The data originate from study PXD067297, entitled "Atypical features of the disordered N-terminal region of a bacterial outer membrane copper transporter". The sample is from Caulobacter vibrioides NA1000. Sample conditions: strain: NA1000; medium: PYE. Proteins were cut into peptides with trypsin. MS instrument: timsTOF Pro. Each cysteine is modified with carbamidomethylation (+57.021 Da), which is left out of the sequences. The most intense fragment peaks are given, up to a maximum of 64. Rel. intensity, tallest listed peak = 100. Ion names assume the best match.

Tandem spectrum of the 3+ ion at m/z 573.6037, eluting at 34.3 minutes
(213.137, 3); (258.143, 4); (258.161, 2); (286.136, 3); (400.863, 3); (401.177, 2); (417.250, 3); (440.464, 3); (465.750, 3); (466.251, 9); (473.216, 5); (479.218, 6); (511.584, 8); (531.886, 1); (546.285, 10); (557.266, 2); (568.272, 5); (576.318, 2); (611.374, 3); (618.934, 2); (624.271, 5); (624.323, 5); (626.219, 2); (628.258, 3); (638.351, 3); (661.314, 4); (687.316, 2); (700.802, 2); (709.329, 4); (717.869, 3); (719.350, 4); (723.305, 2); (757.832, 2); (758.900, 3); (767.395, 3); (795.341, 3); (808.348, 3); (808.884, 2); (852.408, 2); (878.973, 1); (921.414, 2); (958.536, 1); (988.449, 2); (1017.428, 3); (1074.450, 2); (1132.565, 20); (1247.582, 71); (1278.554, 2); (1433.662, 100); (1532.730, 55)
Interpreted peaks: 417.250 -> y3 | 546.285 -> y4 | 661.314 -> y5 | 465.750 -> y7++ | 1132.565 -> y9 | 1247.582 -> y10 | 1433.662 -> y11 | 1532.730 -> y12 | 511.584 -> y12+++ | 286.136 -> b3 | 258.143 -> a3
Match: DAVWDSDRIDEIER 0.99
Molecular formula: C72H111N21O28 | Explained intensity: 71% | Protein's organism: Caulobacter vibrioides | Measured neutral mass: 1717.789 Da | Order taken from the database: D1-A2, S6-D7, R8-I9, I12-R14